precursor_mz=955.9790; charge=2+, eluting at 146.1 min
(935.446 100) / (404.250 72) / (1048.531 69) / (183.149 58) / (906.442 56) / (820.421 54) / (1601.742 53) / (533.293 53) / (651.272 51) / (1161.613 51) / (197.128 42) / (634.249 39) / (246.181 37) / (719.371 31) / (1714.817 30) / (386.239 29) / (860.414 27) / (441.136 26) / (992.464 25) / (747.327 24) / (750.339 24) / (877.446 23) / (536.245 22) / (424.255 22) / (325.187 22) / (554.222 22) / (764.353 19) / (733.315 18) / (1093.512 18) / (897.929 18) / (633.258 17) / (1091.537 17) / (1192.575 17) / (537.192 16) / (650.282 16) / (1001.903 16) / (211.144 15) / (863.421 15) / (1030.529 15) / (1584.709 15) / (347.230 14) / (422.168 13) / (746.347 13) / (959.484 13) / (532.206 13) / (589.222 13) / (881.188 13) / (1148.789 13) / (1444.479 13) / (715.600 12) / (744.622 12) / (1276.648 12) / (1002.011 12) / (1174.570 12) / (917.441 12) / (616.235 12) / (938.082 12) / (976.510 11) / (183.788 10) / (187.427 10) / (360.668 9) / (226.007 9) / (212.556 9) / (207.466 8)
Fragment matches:
mz,ion
246.181,y2 +VK
347.230,y3 +T
404.250,y4 +G
533.293,y5 +E
719.371,y6 +W
820.421,y7 +T
935.446,y8 +D
1048.531,y9 +I
1161.613,y10 +L
1276.648,y11 +D
1601.742,y14 +D[Dehydrated]NN
1714.817,y15 +L
906.442,y16++ +P
197.128,b2 +VP
750.339,b7
863.421,b8 +L
976.510,b9 +I
1091.537,b10 +D
1192.575,b11 +T
386.239,y4-H2O
917.441,y8-H2O
1584.709,y14-NH3
897.929,y16-NH3++
733.315,b7-NH3
959.484,b9-NH3
1174.570,b11-H2O
183.149,int PL-CO
211.144,int PL
441.136,int D[Dehydrated]NND
532.206,int DTWE
536.245,int PLD[Dehydrated]NN
651.272,int PLD[Dehydrated]NND
Putative peptide: VPLD[Dehydrated]NNDLIDTWEGTVK
Match confidence: medium
Precursor neutral mass: 1909.943 Da

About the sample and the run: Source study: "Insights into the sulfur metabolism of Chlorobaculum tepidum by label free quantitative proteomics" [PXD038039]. The material is from Chlorobaculum tepidum TLS. Conditions of this sample: material: whole cell lysate; time: 40 hours post incubation. Digestion was done with trypsin. Fragmentation = HCD.